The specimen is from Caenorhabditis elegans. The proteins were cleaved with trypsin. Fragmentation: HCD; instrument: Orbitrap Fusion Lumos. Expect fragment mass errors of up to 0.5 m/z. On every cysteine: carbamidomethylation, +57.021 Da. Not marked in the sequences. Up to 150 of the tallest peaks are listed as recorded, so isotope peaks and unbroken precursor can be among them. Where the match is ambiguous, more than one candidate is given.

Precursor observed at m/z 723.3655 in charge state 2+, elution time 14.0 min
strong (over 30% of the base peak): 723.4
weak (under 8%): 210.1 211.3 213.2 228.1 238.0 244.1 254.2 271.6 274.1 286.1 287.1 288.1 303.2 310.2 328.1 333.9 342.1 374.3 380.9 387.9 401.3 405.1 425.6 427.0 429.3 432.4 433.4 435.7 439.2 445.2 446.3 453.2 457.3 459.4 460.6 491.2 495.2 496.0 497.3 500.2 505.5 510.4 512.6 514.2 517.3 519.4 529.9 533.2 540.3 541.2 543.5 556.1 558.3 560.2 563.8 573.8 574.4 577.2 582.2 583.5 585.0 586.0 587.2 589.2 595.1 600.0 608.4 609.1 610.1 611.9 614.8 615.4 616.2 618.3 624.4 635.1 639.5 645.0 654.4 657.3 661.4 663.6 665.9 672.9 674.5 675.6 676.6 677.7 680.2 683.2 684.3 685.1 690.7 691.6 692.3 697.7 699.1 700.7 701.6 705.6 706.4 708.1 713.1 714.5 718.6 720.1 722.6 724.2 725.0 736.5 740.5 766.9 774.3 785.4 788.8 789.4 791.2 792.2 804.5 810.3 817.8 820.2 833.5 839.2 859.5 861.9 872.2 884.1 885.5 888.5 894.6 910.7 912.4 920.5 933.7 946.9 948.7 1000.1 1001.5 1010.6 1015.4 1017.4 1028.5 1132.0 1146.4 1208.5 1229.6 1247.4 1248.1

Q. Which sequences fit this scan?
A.
1) TPTEEVKSEAAAGR	firm, 99%

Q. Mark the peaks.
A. 672.9 y13++ | 789.4 y8 | 661.4 y7 | 714.5 prec-H2O++ | 1017.4 y10 | 888.5 y9 | 624.4 y12++ | 558.3 b5 | 573.8 y11++ | 785.4 b7 | 303.2 y3 | 445.2 y5 | 657.3 b6 | 1001.5 b9 | 374.3 y4 | 540.3 b5-H2O | 446.3 y5 M+1

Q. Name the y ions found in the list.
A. y3, y4, y5, y7, y8, y9, y10, y11, y12 and y13.

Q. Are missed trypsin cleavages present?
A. 1, located after K7.